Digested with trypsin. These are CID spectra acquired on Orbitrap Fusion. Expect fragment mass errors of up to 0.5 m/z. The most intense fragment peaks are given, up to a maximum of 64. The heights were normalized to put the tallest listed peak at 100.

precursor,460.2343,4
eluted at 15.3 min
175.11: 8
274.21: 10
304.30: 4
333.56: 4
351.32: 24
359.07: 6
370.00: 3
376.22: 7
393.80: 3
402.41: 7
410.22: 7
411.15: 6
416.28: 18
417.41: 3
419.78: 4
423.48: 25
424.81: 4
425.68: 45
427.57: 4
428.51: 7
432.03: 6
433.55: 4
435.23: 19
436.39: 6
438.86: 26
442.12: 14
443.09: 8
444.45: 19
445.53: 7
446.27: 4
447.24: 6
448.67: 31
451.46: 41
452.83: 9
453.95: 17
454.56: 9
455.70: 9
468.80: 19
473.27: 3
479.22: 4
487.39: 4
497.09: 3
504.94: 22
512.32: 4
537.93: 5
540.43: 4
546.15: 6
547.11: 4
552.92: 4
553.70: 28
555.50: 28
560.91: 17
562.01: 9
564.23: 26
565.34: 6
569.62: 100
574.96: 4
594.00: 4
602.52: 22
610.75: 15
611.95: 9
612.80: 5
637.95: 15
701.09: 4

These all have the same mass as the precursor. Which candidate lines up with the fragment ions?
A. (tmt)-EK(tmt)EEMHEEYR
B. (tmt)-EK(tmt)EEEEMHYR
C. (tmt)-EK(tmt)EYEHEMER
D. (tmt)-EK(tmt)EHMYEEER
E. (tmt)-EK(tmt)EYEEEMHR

Pick C, (tmt)-EK(tmt)EYEHEMER. Ion matches (b and y): 8 for A, 7 for B, 17 for C, 11 for D and 11 for E.

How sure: 99%
Annotated peaks: 569.62 b5^2; 425.68 b6^3; 555.50 b9^3; 564.23 y4; 423.48 b3^2; 351.32 y5^2; 504.94 b4^2; 435.23 y3; 468.80 b7^3; 637.95 b6^2; 175.11 y1; 565.34 y4+i; 436.39 y3+i; 304.30 y2